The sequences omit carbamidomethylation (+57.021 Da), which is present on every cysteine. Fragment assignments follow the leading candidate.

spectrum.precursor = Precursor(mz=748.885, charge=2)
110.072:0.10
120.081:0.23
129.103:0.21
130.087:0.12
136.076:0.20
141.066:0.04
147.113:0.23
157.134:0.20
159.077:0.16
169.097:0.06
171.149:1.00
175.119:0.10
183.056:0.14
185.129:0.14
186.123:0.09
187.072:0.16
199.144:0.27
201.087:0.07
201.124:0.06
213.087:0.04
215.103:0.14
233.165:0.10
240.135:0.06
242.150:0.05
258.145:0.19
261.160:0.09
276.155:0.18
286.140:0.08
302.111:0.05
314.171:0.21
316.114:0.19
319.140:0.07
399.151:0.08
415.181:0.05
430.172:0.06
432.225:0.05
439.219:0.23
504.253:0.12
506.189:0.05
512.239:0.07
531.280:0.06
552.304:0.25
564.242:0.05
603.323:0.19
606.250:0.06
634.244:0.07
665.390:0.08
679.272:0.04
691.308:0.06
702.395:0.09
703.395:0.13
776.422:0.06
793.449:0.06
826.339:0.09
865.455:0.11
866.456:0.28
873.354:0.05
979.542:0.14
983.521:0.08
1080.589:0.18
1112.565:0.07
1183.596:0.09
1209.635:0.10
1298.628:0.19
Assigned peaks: 147.113 y(1); 276.155 y(2); 439.219 y(3); 552.304 y(4); 665.390 y(5); 793.449 y(6); 983.521 y(7); 1112.565 y(8); 1183.596 y(9); 1298.628 y(10); 199.144 b(2); 314.171 b(3); 129.103 y(1)-H2O; 130.087 y(1)-NH3; 258.145 y(2)-H2O; 776.422 y(6)-NH3; 171.149 a(2); 159.077 DA-CO internal; 187.072 DA internal; 201.087 AE internal; 215.103 VD internal; 242.150 QI internal; 286.140 VDA internal; 316.114 DAE internal; 319.140 W[+3.9949]Q internal; 415.181 VDAE internal; 432.225 W[+3.9949]QI internal; 506.189 DAEW[+3.9949] internal; 136.076 imm. Y
Best match: VVDAEW[+3.9949]QILYEK
Match confidence: fairly confident
Theoretical neutral mass: 1495.7559 Da
Share of listed intensity explained: 57%
Backbone bonds with an ion: 10 of 11
Residues whose order the peaks leave open: none

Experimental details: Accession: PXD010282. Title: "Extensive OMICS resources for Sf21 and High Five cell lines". Species in the dataset: Spodoptera frugiperda and Trichoplusia ni. Conditions of this sample: strain: Sf21; material: cells; extract: tryptic peptides, high pH reversed-phase prefractionated; method: MaxQuant Andromeda peak list, HCD FTMS. Digestion protease: trypsin. Note that fragments of known charge are reported as if singly charged.